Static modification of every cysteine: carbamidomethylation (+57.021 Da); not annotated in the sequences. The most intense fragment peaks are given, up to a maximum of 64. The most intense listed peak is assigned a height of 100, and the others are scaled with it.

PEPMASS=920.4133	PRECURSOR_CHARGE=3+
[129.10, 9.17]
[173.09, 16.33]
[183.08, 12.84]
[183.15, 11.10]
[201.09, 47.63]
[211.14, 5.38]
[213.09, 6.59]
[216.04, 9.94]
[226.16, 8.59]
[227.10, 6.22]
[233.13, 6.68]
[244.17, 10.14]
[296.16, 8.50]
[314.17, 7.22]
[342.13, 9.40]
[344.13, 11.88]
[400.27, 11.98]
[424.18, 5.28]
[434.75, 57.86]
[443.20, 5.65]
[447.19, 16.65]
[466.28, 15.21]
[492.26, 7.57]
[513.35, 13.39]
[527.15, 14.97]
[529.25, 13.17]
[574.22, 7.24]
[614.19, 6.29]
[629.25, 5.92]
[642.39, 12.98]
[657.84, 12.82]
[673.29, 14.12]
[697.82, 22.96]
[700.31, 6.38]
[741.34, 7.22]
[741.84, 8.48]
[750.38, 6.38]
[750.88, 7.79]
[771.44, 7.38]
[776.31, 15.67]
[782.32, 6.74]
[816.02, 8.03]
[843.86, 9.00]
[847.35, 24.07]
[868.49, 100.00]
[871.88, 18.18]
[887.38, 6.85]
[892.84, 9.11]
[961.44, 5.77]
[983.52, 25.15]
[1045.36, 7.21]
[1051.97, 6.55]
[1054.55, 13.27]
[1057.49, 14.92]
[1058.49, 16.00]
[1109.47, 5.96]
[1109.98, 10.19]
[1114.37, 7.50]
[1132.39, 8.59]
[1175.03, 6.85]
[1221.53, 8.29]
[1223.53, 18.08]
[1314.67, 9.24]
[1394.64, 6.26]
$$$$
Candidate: EALPMDTEVYES[Phospho]PYADPEEIRPK - toss-up / EALPMDTEVYESPY[Phospho]ADPEEIRPK - long shot / EALPMDTEVY[Phospho]ESPYADPEEIRPK - long shot
The peaks do not settle the modification site.
Annotated peaks, assuming the first: y1-H2O (129.10) | a2 (173.09) | b2-H2O (183.08) | internal LP-CO (183.15) | b2 (201.09) | internal LP (211.14) | internal DP (213.09) | y2-H2O (226.16) | internal PE (227.10) | y2 (244.17) | b3-H2O (296.16) | b3 (314.17) | internal DPE (342.13) | internal PMD (344.13) | y3 (400.27) | y7 2+ (434.75) | internal PYAD (447.19) | y8 2+ (492.26) | y4 (513.35) | internal PMDTE (574.22) | y5 (642.39) | y11 2+ (657.84) | internal PMDTEV (673.29) | y12 2+ (741.34) | y12 2+ M+1 (741.84) | y6 (771.44) | y20 3+ (816.02) | y7 (868.49) | b8 (887.38) | y8 (983.52) | y17 2+ (1051.97) | y9 (1054.55) | y18 2+ (1109.47) | y18 2+ M+1 (1109.98) | y20 2+ (1223.53) | y11 (1314.67)

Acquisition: Sample conditions: run type: standard; material: synthetic phosphopeptide library; library pool: 4. Sample: chemically synthesised peptides.